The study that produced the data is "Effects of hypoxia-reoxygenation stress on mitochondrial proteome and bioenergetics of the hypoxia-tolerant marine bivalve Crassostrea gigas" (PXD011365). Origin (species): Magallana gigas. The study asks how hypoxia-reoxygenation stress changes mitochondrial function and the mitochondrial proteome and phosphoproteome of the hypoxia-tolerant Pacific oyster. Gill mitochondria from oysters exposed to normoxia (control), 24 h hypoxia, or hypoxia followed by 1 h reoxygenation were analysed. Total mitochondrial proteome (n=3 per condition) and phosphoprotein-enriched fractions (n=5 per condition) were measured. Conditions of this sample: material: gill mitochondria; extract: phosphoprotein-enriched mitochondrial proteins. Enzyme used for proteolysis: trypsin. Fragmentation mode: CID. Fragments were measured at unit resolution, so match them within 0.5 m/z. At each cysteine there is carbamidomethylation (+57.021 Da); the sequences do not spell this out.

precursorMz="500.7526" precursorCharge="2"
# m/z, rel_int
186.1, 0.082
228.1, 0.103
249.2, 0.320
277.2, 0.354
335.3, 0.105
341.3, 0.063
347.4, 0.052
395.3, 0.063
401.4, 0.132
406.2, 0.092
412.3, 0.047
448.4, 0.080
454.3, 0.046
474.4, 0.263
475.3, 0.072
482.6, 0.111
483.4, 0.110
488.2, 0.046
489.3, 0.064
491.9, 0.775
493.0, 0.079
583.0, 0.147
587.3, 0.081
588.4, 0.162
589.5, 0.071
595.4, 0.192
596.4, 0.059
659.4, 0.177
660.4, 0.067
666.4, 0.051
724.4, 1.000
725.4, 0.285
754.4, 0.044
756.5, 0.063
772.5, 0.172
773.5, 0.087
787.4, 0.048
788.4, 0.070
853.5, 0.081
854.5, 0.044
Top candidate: FEEFLSTK - almost certain
Formula: C47H69N9O15 | Calculated mass: 999.4913 Da | Mass error: -0.7 ppm | Share of listed intensity explained: 57% | Cleavages seen: 5 of 7 | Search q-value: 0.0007 | Stretches of unproven order: S6-K8
Annotated peaks: 335.3 -> y3 | 448.4 -> y4 | 595.4 -> y5 | 724.4 -> y6 | 853.5 -> y7 | 277.2 -> b2 | 406.2 -> b3 | 666.4 -> b5 | 249.2 -> a2 | 491.9 -> p-H2O^2 | 596.4 -> y5+i | 725.4 -> y6+i